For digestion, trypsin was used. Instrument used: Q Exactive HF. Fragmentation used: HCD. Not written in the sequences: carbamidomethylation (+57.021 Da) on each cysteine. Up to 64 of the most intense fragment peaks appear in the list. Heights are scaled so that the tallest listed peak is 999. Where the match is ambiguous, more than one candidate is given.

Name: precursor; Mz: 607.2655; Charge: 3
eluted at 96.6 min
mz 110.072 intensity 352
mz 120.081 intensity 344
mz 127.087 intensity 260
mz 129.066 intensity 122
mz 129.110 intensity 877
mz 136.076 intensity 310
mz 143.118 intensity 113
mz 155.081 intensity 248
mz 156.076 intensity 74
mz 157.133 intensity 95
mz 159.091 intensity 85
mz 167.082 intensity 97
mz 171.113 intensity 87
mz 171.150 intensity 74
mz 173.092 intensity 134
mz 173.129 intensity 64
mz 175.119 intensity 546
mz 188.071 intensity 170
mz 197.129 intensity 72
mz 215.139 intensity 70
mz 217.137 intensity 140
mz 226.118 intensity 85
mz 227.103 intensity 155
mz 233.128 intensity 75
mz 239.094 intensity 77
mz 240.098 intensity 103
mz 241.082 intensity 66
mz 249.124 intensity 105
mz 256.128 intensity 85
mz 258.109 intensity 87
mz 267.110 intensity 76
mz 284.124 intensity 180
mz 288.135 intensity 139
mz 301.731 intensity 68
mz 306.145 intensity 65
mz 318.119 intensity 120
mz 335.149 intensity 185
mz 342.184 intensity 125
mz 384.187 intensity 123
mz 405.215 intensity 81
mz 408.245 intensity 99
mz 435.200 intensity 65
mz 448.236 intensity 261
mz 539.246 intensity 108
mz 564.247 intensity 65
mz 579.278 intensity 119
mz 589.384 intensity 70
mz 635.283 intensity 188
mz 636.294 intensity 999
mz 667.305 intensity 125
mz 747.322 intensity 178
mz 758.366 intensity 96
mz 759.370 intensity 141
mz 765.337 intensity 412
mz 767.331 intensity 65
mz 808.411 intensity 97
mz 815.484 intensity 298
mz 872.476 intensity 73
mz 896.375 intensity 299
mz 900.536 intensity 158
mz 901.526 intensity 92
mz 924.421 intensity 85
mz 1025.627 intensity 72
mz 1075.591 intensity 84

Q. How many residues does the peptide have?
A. It has 16 residues.

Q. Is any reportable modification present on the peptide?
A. No, there is none to report.

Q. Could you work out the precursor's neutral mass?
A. 1818.775 Da, which is the difference m/z − 1.00728 multiplied by 3.

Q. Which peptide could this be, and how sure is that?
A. GPEPSAQEQMEGMLCR, probability 0.99

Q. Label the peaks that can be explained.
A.
175.12	y1
335.15	y2
448.24	y3
579.28	y4
636.29	y5
765.34	y6
896.38	y7
155.08	b2
284.12	b3
539.25	b6
667.31	b7
747.32	y6-H2O
127.09	a2
256.13	a3
384.19	int PSAQ

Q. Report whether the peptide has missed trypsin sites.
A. Count: 0.

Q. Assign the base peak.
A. At m/z 636.294: y5, corresponding to the last 5 residues (GMLCR), charge 1+.

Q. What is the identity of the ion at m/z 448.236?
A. The signal at m/z 448.236 corresponds to y3, namely the last 3 residues (LCR), charge 1+.